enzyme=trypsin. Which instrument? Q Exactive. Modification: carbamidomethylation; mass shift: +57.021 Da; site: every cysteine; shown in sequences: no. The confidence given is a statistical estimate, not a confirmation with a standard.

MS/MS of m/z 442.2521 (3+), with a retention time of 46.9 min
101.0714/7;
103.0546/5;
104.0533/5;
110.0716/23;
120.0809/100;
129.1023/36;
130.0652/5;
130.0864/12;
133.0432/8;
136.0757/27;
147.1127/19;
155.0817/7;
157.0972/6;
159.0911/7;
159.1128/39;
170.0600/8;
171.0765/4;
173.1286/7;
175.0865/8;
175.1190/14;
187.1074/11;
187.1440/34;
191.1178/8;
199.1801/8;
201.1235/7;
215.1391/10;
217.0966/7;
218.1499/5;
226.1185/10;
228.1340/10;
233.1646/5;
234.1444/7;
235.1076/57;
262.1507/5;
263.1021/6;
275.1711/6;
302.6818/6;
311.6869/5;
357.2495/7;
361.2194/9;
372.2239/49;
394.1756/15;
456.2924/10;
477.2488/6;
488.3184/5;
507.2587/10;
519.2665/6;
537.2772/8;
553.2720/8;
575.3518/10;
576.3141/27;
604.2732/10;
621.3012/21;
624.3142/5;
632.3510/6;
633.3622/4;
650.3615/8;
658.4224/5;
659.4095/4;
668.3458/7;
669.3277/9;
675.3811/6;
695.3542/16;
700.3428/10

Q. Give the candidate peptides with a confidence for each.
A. LQHGTIVGFPGAK [high, 99%]

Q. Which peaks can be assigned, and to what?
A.
147.1127 y1+
218.1499 y2+
275.1711 y3+
372.2239 y4+
576.3141 y6+
675.3811 y7+
537.2772 b5+
650.3615 b6+
129.1023 y1-H2O+
130.0864 y1-NH3+
201.1235 y2-NH3+
519.2665 b5-H2O+
632.3510 b6-H2O+
226.1185 internal-PGA
101.0714 imm Q
110.0716 imm H
120.0809 imm F

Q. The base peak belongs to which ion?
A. The signal at m/z 120.0809 corresponds to imm F, namely the immonium ion of phenylalanine.

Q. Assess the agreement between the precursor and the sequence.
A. The error is +3.4 ppm, given a calculated m/z of 442.2506.

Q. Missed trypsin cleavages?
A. None were missed.